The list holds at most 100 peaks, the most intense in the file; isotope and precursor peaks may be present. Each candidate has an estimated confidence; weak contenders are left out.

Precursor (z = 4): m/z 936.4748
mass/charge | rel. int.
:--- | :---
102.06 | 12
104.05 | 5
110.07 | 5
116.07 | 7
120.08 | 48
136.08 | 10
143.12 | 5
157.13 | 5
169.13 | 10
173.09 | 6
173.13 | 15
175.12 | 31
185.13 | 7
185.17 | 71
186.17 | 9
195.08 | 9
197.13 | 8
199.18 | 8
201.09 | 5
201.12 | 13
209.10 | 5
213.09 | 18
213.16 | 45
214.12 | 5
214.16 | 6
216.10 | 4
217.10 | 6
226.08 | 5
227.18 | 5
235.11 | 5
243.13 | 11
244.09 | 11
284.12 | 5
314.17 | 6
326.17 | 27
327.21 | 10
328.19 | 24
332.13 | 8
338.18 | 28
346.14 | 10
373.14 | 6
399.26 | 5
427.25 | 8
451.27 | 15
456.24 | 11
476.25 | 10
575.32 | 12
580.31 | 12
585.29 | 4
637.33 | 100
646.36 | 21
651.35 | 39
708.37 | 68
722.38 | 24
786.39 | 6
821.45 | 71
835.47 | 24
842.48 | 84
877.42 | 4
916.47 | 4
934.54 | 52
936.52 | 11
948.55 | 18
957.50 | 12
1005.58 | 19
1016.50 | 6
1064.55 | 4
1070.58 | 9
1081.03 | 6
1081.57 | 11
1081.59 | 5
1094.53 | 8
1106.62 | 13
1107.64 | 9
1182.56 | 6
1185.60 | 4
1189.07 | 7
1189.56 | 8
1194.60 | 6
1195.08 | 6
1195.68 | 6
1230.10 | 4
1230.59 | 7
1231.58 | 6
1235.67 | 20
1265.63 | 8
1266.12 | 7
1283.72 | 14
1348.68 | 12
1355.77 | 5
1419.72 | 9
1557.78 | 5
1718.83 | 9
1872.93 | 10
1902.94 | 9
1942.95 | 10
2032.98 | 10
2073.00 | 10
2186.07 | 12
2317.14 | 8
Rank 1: VIDVGTGSGILSIAAAM(+15.99)LEAESVHAYDLDPVAVESAR - highly likely, 90%
Mods: oxidation on M17
Elemental formula: C162H264N42O57S
Mass error: -1.9 ppm
Bond coverage: 7 of 36
Protein match: Ribosomal protein L11 methyltransferase (prmA, P54460)
Taxon: Bacillus subtilis
Neutral mass: 3741.870 Da
Peaks accounted for: 175.12 y1, 1195.08 y22++, 1230.59 y23++, 213.16 b2, 328.19 b3, 427.25 b4, 786.39 b9, 1283.72 b14, 1081.59 b12-H2O, 185.17 a2, 399.26 a4, 102.06 Imm-E, 104.05 Imm-M, 110.07 Imm-H, 136.08 Imm-Y, 186.17 a2 isotope, 214.16 b2 isotope

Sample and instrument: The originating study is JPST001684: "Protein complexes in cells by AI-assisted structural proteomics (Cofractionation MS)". Organism(s): Bacillus subtilis subsp. subtilis str. 168. Recorded for this sample: strain: 168. The protease used was trypsin. Spectra were acquired on Q Exactive.